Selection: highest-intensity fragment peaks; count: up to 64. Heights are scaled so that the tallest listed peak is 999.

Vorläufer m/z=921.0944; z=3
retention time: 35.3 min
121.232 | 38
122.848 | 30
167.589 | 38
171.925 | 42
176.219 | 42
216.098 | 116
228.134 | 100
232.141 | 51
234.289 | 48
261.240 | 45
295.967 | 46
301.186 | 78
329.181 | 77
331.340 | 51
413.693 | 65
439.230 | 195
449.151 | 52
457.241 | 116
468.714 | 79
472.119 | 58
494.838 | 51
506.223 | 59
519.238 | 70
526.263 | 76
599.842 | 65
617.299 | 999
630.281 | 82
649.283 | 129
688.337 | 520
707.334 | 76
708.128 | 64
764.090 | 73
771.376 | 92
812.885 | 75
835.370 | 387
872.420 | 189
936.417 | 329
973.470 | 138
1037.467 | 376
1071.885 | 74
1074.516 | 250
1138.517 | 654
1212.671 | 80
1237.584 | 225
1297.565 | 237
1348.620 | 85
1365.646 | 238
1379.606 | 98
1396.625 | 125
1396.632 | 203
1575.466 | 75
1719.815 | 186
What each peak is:
- y2 +GR, 232.141
- y6, 617.299
- y7 +A, 688.337
- y8 +M[Oxidation], 835.370
- y9 +T, 936.417
- y9^2, 468.714
- y10 +T, 1037.467
- y10^2, 519.238
- y11 +T, 1138.517
- y12 +V, 1237.584
- y13 +Q, 1365.646
- b3 +TGG, 216.098
- b4 +L, 329.181
- b6 +GA, 457.241
- b8 +SY, 707.334
- b14, 1297.565
- b15 +V, 1396.632
- y8-CH4SO, 771.376
- y9-CH4SO, 872.420
- y10-CH4SO, 973.470
- y11-CH4SO, 1074.516
- y13-NH3, 1348.620
- b6-H2O, 439.230
- b7-H2O, 526.263
- b15-NH3, 1379.606
- a4, 301.186
- internal VQ, 228.134
Likeliest peptide: TGGLGASYSTSSNNVQVTTTM[Oxidation]APSSNGR (0.99)
Mods: oxidation on M21
Intensity explained: 78%
Backbone bonds with an ion: 14 of 27
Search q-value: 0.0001
Source protein: Staphylococcal secretory antigen ssaA2 (ssaA2, Q99RX4)
Residues: 126-153
Observed mass: 2760.261 Da

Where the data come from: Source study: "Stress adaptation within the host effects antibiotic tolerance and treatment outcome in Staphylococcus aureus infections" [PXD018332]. Species sampled: Staphylococcus aureus. Recorded for this sample: extract: insoluble protein fraction, trypsin digest. Enzymatic digestion was performed using trypsin. Which instrument? Q Exactive.